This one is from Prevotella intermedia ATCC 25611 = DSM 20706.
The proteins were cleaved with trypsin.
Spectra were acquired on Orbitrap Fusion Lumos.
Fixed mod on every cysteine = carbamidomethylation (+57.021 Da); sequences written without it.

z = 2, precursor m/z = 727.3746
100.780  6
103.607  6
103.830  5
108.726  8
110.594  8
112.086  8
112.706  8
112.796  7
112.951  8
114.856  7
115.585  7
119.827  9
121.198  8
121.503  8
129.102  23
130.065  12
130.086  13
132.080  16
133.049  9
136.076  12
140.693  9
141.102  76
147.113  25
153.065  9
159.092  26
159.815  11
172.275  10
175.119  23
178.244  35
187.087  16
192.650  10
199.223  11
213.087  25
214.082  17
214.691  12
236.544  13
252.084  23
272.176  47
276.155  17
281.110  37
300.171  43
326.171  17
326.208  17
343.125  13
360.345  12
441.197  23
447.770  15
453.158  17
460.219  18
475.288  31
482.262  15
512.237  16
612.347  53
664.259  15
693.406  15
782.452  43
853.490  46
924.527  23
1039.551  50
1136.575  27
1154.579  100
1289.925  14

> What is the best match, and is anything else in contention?
LWDDAAGIHGLGTK
Chance of being right: 99%

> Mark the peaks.
y1 (147.113) | y5 (475.288) | y6 (612.347) | y8 (782.452) | y9 (853.490) | y10 (924.527) | y11 (1039.551) | y12 (1154.579) | b2 (300.171) | y1-H2O (129.102) | y1-NH3 (130.086) | y12-H2O (1136.575) | a2 (272.176) | Imm-W (159.092)

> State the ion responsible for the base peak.
What appears at m/z 1154.579 is y12, namely the last 12 residues (DDAAGIHGLGTK), charge 1+.